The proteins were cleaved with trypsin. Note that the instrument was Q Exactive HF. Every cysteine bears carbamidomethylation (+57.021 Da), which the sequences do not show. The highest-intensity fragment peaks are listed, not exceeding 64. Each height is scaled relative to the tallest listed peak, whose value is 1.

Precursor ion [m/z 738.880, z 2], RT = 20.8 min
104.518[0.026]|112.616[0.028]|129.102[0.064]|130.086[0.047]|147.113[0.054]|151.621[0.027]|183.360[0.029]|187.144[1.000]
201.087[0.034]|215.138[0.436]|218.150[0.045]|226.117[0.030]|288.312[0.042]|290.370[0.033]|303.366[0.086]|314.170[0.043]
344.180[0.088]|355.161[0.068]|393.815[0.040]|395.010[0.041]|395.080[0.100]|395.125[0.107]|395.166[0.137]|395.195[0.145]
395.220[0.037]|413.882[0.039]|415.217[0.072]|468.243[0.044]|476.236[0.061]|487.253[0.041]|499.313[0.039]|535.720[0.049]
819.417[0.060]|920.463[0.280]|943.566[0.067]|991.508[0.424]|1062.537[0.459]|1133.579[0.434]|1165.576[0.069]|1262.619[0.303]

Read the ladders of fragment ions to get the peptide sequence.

The neutral mass is 1475.745 Da for the 2+ precursor at m/z 738.880.

y ladder from the C-terminus, baseline water + proton = 19.018:
y1 147.113: +128.095 = K
y2 218.150: +71.037 = A
y4 476.236: +258.086 = a gap consistent with E + E
y(n) 819.417: +343.181 = a gap that this step does not resolve
y(n) 920.463: +101.046 = T
y(n) 991.508: +71.045 = A
y(n) 1062.537: +71.029 = A
y(n) 1133.579: +71.042 = A
y(n) 1262.619: +129.040 = E
Last y ion to whole peptide (MH+): 214.13 = maybe L/I + T; order not shown

b series from the N-terminal end, starting value H+ (1.007):
b2 215.138: +214.131 = maybe L/I + T; order not shown
b3 344.180: +129.042 = E
b4 415.217: +71.037 = A

What the steps support is (214.131 Da)EAAAT(343.181 Da)(258.086 Da)AK; they leave the rest open.

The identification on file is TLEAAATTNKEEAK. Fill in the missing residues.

214.131 Da is TL, whose residues add up to 214.132.
343.181 Da is TNK, whose residues add up to 343.186.
258.086 Da is EE, whose residues add up to 258.085.
Whole peptide: calculated 1475.747 Da, measured 1475.745.

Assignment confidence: confident
Assigned peaks: 187.144 -> a(2); 1062.537 -> y(10); 215.138 -> b(2); 1133.579 -> y(11); 991.508 -> y(9); 1262.619 -> y(12); 920.463 -> y(8); 344.180 -> b(3); 415.217 -> b(4); 129.102 -> y(1)-H2O; 476.236 -> y(4); 819.417 -> y(7); 147.113 -> y(1); 130.086 -> y(1)-NH3; 218.150 -> y(2); 468.243 -> b(5)-H2O; 314.170 -> int(LEA); 487.253 -> y(9)-H2O++; 201.087 -> int(EA)